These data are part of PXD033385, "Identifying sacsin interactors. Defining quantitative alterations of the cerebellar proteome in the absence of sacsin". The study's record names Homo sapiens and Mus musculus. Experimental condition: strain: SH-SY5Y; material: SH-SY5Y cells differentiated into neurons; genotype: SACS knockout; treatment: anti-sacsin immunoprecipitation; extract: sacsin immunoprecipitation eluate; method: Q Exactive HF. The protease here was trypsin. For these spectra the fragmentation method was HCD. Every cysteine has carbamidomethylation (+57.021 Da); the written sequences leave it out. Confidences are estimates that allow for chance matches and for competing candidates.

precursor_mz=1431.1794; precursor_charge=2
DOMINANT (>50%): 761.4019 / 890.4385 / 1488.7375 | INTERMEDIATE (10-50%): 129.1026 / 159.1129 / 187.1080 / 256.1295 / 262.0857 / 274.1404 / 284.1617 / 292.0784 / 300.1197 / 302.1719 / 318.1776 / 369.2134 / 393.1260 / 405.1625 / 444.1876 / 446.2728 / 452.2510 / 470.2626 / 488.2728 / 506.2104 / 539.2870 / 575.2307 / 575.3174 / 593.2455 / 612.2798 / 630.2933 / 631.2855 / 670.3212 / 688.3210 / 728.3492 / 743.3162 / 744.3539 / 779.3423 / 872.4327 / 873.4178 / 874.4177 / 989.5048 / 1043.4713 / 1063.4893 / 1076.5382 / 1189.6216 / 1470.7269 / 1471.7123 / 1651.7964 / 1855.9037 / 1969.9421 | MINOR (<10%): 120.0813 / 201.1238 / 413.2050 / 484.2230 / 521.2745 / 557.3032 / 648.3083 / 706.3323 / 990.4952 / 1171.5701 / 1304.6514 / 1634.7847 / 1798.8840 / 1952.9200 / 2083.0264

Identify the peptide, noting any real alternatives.
SVSLTCMINGFYPSDISVEWEKNGK
Chance of being right: 0.99

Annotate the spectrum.
1488.7375: y13, 761.4019: y6, 890.4385: y7, 446.2728: y4, 318.1776: y3, 1076.5382: y9, 1651.7964: y14, 1189.6216: y10, 575.3174: y5, 274.1404: b3, 1969.9421: y17, 256.1295: b3-H2O, 369.2134: b4-H2O, 630.2933: b6-H2O, 1855.9037: y16, 187.1080: b2, 393.1260: TCM internal, 1471.7123: y13-NH3, 874.4177: b8-H2O, 470.2626: b5-H2O, 989.5048: y8, 262.0857: TC internal, 129.1026: y1-H2O, 506.2104: LTCM internal, 873.4178: y7-NH3, 488.2728: b5, 159.1129: a2, 779.3423: b7, 292.0784: CM internal, 1063.4893: b10, 302.1719: SLT internal, 405.1625: CMI internal, 284.1617: SLT-H2O internal, 872.4327: y7-H2O, 300.1197: PSD internal, 1470.7269: y13-H2O, 557.3032: y5-H2O, 201.1238: SL internal, 648.3083: b6, 1304.6514: y11, 1952.9200: y17-NH3, 413.2050: PSDI internal, 1798.8840: y15, 1634.7847: y14-NH3, 2083.0264: y18, 120.0813: imm(F)

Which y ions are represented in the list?
y3, y4, y5, y6, y7, y8, y9, y10, y11, y13, y14, y15, y16, y17 and y18.

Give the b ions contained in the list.
b2, b3, b5, b6, b7 and b10.

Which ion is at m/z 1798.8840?
What appears at m/z 1798.8840 is y15, namely the last 15 residues (FYPSDISVEWEKNGK), charge 1+.